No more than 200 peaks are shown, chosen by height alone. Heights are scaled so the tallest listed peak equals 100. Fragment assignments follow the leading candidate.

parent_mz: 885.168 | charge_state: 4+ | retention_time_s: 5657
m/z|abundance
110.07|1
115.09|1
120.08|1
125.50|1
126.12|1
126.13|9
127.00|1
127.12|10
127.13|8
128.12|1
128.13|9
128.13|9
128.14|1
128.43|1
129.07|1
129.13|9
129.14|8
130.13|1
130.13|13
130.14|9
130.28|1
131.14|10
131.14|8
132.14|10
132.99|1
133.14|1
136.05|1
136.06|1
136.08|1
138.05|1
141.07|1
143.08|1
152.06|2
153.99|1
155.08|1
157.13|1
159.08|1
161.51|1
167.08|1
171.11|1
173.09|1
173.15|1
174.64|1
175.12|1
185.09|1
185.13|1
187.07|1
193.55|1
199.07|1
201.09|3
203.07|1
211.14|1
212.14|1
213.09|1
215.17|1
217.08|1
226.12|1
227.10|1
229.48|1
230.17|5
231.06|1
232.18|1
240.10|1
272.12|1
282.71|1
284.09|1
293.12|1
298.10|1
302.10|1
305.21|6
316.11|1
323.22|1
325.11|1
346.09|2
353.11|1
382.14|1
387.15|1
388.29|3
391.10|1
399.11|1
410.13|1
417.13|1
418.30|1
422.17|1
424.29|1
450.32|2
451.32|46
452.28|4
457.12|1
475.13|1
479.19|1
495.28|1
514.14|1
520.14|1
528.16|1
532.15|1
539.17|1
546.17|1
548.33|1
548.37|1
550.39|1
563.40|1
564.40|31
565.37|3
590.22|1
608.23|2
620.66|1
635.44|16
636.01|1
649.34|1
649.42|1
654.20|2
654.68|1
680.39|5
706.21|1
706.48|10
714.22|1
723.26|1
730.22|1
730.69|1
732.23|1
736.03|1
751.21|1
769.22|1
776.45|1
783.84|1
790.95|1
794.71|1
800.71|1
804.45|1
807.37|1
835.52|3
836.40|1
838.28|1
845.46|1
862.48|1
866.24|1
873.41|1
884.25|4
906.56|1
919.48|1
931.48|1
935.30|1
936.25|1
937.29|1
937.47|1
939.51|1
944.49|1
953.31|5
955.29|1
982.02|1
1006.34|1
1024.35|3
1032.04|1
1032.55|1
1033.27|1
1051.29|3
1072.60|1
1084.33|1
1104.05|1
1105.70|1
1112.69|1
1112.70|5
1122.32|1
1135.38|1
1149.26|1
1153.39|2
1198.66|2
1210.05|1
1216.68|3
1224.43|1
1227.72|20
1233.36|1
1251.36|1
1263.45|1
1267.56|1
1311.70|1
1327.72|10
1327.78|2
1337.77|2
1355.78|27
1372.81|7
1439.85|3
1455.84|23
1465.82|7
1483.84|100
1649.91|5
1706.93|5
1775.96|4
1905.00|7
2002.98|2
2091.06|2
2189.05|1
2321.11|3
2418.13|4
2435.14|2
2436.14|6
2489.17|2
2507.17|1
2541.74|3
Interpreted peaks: 451.32 y1 +K[+304.2071] | 564.40 y2 +L | 282.71 y2 2+ | 635.44 y3 +A | 706.48 y4 +A | 835.52 y5 +E | 906.56 y6 +A | 452.28 b1 +[+304.2071]-F | 565.37 b2 +I | 680.39 b3 +D | 1112.70 b4 +K[+304.2071] | 1227.72 b5 +D | 1355.78 b6 +Q | 1483.84 b7 +Q | 790.95 b8 2+ +P | 548.33 b4-NH3 2+ | 1337.77 b6-H2O | 1465.82 b7-H2O | 1649.91 b9-H3PO4 | 1706.93 b10-H3PO4 | 937.47 b11-H3PO4 2+ | 2002.98 b12-H3PO4 | 2189.05 b14-H3PO4 | 1210.05 b16-H3PO4 2+ | 1267.56 b17-H3PO4 2+ | 424.29 a1 | 1327.78 a6 | 1455.84 a7 | 115.09 internal AA-CO | 143.08 internal AA | 157.13 internal AL-CO | 159.08 internal EG-CO | 173.09 internal AE-CO | 185.13 internal AL | 187.07 internal EG | 201.09 internal AE | 203.07 internal DD-CO | 226.12 internal QP | 231.06 internal DD | 272.12 internal AEA | 284.09 internal GED-H2O | 298.10 internal EGE-H2O | 302.10 internal GED | 316.11 internal EGE | 346.09 internal DDD | 387.15 internal DAEA | 417.13 internal GEDD | 475.13 internal EDDD | 776.45 internal IDK[+304.2071]D | 804.45 internal K[+304.2071]DQQ | 120.08 imm(F) | 305.21 tag ion | 126.12 reporter | 126.13 reporter | 127.12 reporter | 127.13 reporter | 128.12 reporter | 128.13 reporter | 128.13 reporter | 128.14 reporter | 129.13 reporter | 129.14 reporter | 130.13 reporter | 130.13 reporter | 130.14 reporter | 131.14 reporter | 131.14 reporter | 132.14 reporter | 133.14 reporter
Proposed peptide: [+304.2071]-FIDK[+304.2071]DQQPS[+79.9663]GS[+79.9663]EGEDDDAEAALK[+304.2071]
ID confidence: near certain
Could also be: none in contention
Mods: a TMTpro tag on the N-terminus, a TMTpro tag on K4, phosphorylation on S9, phosphorylation on S11 and a TMTpro tag on K23; Chemical formula: C126[13C]21H234N30[15N]6O59P2; From protein: THUMP domain-containing protein 1 (Thumpd1, Q99J36); Location: 78-100; Protein's organism: Mus musculus; Residues the ladder does not order: S9-D17

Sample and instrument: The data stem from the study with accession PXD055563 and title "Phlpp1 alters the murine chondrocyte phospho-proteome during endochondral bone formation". The sample material stems from Mus musculus. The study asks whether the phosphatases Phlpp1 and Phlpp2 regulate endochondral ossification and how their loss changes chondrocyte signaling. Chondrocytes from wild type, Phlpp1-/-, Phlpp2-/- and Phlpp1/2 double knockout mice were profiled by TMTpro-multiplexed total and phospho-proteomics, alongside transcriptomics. Sample details: material: chondrocytes; extract: phosphopeptide enriched (Fe-NTA); fraction: 09. Protein cleavage by trypsin. Recorded on Orbitrap Fusion Lumos.